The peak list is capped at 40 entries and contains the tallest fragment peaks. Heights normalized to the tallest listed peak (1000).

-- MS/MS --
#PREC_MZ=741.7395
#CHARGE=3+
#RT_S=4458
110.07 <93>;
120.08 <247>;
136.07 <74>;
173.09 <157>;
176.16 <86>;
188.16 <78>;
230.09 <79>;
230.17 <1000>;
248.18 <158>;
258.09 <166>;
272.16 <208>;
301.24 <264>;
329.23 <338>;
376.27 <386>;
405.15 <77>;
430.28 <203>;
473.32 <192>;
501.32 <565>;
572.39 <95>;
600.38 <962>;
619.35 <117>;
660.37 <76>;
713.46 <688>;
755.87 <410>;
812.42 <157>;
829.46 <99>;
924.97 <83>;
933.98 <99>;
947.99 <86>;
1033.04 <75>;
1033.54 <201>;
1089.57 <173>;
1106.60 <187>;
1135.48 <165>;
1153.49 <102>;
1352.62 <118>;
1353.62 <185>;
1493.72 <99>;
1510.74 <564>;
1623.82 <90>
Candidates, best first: {"(tmt)-VTAVIPC(cam)FPYARQDK(tmt)": 0.99}
Elemental formula: C96[13C]8H165N23[15N]2O26S; Calculated monoisotopic mass: 2222.2287 Da; Bonds covered: 8 of 14; Residues the ladder does not order: P6-F8, P9-R12, Q13-D14
Ion assignments:
y1 +K(tmt)	376.27
y3 +QD	619.35
y7	1106.60
y10 +PC(cam)F	1510.74
y10++	755.87
y11 +I	1623.82
y11++	812.42
y14++ +TAV	947.99
b1 +(tmt)-V	329.23
b2 +T	430.28
b3 +A	501.32
b4 +V	600.38
b5 +I	713.46
y5-NH3	829.46
y7-NH3	1089.57
y10-NH3	1493.72
a1	301.24
a3	473.32
a4	572.39
TA internal	173.09
PC(cam)-CO internal	230.09
PC(cam) internal	258.09
TAV internal	272.16
PC(cam)F internal	405.15
Imm-F	120.08
Imm-Y	136.07
intact tag	230.17

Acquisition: Organism: Mus musculus. The sample: run type: fraction series; material: striatum; mixed conditions: vehicle + L-dopa and sitagliptin + L-dopa; fraction: fraction 03. Enzyme used for proteolysis: trypsin. Fragmentation was carried out by HCD, with Orbitrap Exploris 240 as the instrument.